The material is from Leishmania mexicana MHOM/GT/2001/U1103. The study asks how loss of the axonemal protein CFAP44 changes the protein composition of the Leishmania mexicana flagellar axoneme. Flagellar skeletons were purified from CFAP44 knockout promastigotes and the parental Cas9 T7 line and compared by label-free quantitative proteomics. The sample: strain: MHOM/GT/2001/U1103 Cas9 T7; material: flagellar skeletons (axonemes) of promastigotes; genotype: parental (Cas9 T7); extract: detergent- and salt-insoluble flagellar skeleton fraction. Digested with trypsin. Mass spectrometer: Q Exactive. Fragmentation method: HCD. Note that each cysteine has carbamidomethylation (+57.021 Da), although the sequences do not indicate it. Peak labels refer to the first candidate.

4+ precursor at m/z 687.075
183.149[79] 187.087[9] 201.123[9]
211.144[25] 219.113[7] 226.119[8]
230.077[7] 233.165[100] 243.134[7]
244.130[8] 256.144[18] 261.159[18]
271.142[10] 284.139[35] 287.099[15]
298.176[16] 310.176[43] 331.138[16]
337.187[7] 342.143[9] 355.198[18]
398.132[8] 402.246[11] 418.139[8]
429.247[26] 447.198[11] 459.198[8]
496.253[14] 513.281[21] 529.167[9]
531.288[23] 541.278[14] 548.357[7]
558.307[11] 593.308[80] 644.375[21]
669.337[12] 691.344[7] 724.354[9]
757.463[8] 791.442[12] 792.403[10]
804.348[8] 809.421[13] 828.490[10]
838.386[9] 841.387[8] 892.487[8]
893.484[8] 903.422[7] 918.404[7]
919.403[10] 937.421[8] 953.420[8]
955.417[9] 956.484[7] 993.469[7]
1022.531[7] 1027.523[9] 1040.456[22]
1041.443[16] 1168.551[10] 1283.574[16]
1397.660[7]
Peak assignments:
310.176  y2
496.253  y3
593.308  y4
724.354  y5
838.386  y6
953.420  y7
1040.456  y8
1168.551  y9
1283.574  y10
261.159  b2
233.165  a2
287.099  internal-GDN
298.176  internal-PIS
331.138  internal-SGW
355.198  internal-PISG
418.139  internal-GDNM
459.198  internal-SGWQ
541.278  internal-PISGW
669.337  internal-PISGWQ
Possible sequences:
* FIPISGWQGDNMIDKSDNMPWYK picked at isotope +3, highly likely, 85%
Mods: none
Elemental formula: C125H180N30O36S2
Explained intensity: 43%
Backbone bonds with an ion: 10 of 22
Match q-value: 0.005
Neutral mass: 2744.271 Da (M+3 peak)
Order taken from the database: F1-I2, P3-I13, Y22-K23